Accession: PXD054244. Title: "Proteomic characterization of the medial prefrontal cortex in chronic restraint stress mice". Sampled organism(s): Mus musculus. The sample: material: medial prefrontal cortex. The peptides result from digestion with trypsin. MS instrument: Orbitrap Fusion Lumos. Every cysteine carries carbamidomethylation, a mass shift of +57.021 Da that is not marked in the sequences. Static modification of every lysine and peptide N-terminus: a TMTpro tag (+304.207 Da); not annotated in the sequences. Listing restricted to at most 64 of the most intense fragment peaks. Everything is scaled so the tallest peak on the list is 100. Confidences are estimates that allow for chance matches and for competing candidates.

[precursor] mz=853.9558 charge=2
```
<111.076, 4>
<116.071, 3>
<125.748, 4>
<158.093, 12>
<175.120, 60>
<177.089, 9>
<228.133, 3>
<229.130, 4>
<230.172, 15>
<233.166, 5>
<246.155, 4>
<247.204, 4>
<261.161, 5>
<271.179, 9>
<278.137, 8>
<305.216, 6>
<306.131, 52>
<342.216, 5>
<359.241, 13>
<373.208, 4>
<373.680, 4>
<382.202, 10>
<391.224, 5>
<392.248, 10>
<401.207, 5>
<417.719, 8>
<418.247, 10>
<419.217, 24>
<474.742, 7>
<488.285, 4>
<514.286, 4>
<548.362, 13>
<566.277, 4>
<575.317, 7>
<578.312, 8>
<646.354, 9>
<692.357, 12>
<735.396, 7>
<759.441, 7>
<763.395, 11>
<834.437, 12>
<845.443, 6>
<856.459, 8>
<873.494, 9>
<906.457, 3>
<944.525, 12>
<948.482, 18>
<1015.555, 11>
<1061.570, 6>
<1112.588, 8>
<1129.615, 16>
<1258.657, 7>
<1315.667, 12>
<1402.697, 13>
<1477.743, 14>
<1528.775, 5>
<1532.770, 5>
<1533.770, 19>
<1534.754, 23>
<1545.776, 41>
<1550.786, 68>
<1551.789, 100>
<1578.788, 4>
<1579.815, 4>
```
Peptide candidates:
  SGENAANIASELAR, probability 0.99
Mods: only the fixed ones
Molecular formula: C64[13C]7H120N20[15N]2O26
Taxon: Mus musculus
Residues whose order the peaks leave open: none
Identified fragments: 158.093 y1-NH3; 175.120 y1; 229.130 y2-NH3; 246.155 y2; 305.216 whole tag; 342.216 y3-NH3; 359.241 y3; 392.248 b1; 401.207 internal IASE; 488.285 y4; 575.317 y5; 578.312 b3; 646.354 y6; 692.357 b4; 735.396 a5; 759.441 y7; 763.395 b5; 834.437 b6; 845.443 precursor-NH3^2+; 856.459 y8-NH3; 873.494 y8; 944.525 y9; 948.482 b7; 1015.555 y10; 1061.570 b8; 1112.588 y11-NH3; 1129.615 y11; 1258.657 y12; 1315.667 y13